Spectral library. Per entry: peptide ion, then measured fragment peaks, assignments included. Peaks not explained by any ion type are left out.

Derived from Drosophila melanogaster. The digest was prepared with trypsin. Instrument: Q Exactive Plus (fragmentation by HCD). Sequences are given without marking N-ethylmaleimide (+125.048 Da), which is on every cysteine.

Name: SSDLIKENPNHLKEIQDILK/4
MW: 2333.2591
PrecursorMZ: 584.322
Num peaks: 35
175.072 368 b2
242.186 141 y2-H2O
260.197 174 y2
272.088 164 b3-H2O
290.099 188 b3
316.150 92 SDL internal
342.203 124 DLI internal
373.281 78 y3
403.183 88 b4
483.280 86 y12^3
488.308 101 y4
562.566 109 y19^4
564.311 68 y14^3
579.822 184 p-H2O^4
580.071 188 p-NH3^4
580.320 195 p-NH3^4 isotope
607.009 199 y15^3
616.369 61 y5
618.869 115 y10^2
644.703 329 y16^3
682.398 277 y17^3
720.739 999 y18^3
724.416 145 y12^2
749.750 347 y19^3
781.437 147 y13^2
836.955 153 y14-H2O^2
845.958 169 y14^2
846.462 284 y14^2 isotope
858.495 141 y7
887.448 87 b8
901.499 101 y15-NH3^2
901.995 139 y15-NH3^2 isotope
910.006 259 y15^2
910.510 316 y15^2 isotope
986.591 128 y8
Posterior probability: 0.99

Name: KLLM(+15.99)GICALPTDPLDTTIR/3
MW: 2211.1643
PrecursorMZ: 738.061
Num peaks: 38
157.134 139 AL-CO internal
171.113 196 GI internal
175.119 187 y1
181.097 51 PT-H2O internal
185.129 106 AL internal
197.129 80 TI-H2O internal
199.108 92 PT internal
199.181 99 LL-CO internal
201.124 103 LD-CO internal
213.087 40 DP internal
215.139 89 TI internal
227.175 72 LL internal
229.118 67 LD internal
296.124 153 PTD-H2O internal
314.135 298 PTD internal
336.709 37 b6^2
408.235 209 y7^2
450.737 57 b7^2
465.748 47 y8^2
490.299 194 y4
555.793 95 y10-H2O^2
564.799 557 y10^2
605.326 158 y5
672.411 90 b6
718.410 63 y6
815.463 999 y7
900.465 122 b7
907.508 82 b8-CH4SO
930.490 289 y8
943.511 45 a8
971.505 572 b8
1020.595 170 b9-CH4SO
1031.541 172 y9
1056.593 57 a9
1084.590 604 b9
1110.581 125 y10-H2O
1128.590 695 y10
1397.721 56 b12
Posterior probability: 0.99

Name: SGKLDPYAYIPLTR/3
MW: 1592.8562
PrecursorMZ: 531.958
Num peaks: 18
136.076 568 imm(Y)
175.119 178 y1
243.656 170 y4^2
259.141 44 y2-NH3
389.252 64 y3
416.714 80 b8^2
469.277 48 y4-NH3
483.256 30 b5-H2O
486.304 999 y4
498.246 22 b9^2
501.267 119 b5
598.320 87 b6
599.388 122 y5
761.383 116 b7
762.450 188 y6
832.420 263 b8
833.491 81 y7
995.485 243 b9
Posterior probability: 0.99